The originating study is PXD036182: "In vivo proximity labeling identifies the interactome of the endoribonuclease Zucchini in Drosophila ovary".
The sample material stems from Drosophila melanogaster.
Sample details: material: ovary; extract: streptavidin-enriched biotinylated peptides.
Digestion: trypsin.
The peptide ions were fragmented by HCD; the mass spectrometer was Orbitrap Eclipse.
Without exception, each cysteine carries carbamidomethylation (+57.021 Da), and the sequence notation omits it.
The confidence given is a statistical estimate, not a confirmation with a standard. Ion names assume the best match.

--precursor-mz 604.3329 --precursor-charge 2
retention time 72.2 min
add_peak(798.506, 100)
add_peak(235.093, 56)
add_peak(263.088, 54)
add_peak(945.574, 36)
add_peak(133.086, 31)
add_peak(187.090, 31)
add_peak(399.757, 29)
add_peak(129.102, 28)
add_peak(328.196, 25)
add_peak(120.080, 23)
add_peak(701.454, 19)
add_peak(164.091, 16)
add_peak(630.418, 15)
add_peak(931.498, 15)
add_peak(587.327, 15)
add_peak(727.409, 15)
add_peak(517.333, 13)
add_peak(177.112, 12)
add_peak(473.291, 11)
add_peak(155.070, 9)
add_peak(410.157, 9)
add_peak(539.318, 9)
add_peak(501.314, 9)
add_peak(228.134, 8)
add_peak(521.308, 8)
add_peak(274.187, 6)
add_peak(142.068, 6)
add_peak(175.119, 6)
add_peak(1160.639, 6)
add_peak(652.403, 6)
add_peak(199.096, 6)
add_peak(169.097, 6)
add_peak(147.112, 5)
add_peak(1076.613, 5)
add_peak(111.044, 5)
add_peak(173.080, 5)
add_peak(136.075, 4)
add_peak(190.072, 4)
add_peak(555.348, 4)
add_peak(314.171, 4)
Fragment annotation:
147.112: y(1) +K
517.333: y(5)
630.418: y(6) +L
701.454: y(7) +A
798.506: y(8) +P
399.757: y(8)^2+
945.574: y(9) +F
473.291: y(9)^2+
1076.613: y(10) +M
263.088: b(2) +MM
410.157: b(3) +F
129.102: y(1)-H2O
235.093: a(2)
169.097: internal PA
539.318: internal PALGSL
120.080: F immonium
Putative peptide: MMFPALGSLLK 0.99
Mods: none
Monoisotopic mass: 1206.6505 Da
Bond coverage: 7 of 10
Observed mass: 1206.651 Da
Stretches of unproven order: G7-L10